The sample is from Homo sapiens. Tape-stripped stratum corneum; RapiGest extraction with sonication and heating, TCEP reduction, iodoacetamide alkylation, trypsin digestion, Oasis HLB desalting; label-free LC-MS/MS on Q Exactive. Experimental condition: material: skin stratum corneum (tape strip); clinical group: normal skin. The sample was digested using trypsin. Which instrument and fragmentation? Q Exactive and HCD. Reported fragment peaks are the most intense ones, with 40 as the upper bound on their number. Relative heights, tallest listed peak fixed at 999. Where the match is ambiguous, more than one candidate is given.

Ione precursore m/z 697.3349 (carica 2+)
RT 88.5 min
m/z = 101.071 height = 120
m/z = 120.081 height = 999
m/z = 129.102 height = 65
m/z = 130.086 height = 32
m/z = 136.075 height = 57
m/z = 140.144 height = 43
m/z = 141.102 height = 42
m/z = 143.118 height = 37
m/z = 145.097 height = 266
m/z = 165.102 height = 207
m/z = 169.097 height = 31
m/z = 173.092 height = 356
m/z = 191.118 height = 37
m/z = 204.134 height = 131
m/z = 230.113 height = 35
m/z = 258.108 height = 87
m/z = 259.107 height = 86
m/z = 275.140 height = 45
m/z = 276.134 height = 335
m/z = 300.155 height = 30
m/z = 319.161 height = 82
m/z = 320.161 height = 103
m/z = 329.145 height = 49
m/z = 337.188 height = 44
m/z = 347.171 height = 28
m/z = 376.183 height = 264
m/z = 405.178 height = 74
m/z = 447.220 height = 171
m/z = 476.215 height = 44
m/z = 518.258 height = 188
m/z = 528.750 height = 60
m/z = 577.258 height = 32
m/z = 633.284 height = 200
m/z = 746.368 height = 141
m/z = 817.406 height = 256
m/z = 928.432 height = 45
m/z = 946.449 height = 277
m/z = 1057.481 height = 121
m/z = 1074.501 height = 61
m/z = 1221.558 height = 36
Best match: TAFQEALDAAGD(+57.02)K
Est. probability: 70%
Precursor neutral mass: 1392.655 Da
Assigned peaks:
  319.16 y2 +D(+57.02)K
  376.18 y3 +G
  447.22 y4 +A
  518.26 y5 +A
  633.28 y6 +D
  746.37 y7 +L
  817.41 y8 +A
  946.45 y9 +E
  1074.50 y10 +Q
  173.09 b2 +TA
  320.16 b3 +F
  577.26 b5 +QE
  129.10 y1-H2O
  130.09 y1-NH3
  928.43 y9-H2O
  528.75 y10-H2O^2
  145.10 a2
  230.11 internal-QE-CO
  258.11 internal-QE
  276.13 internal-FQ
  300.16 internal-ALD
  329.15 internal-QEA
  347.17 internal-AFQ
  405.18 internal-FQE
  476.22 internal-AFQE
  101.07 Imm-Q
  120.08 Imm-F